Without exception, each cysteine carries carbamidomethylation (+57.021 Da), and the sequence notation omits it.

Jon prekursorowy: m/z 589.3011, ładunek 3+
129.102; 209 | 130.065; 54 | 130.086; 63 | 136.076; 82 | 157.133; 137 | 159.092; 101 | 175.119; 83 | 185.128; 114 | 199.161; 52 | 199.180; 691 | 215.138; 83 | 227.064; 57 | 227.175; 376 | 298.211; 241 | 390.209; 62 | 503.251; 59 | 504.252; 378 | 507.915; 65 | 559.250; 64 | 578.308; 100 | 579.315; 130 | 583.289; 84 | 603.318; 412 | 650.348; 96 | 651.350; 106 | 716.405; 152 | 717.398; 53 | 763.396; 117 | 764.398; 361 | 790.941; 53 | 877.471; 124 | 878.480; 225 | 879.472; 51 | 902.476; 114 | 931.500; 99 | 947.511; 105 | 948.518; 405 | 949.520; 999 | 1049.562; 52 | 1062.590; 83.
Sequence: EDTDKKFWLVNTNR
Confidence: near certain
Modifications: none; Chemical formula: C78H120N22O25; Error: +1.1 ppm; Share of listed intensity explained: 22%; Bond coverage: 7 of 13; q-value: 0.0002
Annotated peaks: 175.119 -> y1 | 390.209 -> y3 | 504.252 -> y4 | 603.318 -> y5 | 716.405 -> y6 | 902.476 -> y7 | 1049.562 -> y8 | 227.064 -> b2-H2O | 583.289 -> parent-H2O(3+) | 159.092 -> imm(W)

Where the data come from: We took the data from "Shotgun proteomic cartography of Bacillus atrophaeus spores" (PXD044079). Sample origin: Bacillus atrophaeus ATCC 9372. Conditions of this sample: strain: ATCC 9372; material: spores; extract: SDS-PAGE single band, trypsin digest. Digestion: trypsin. Spectra were acquired on Q Exactive HF.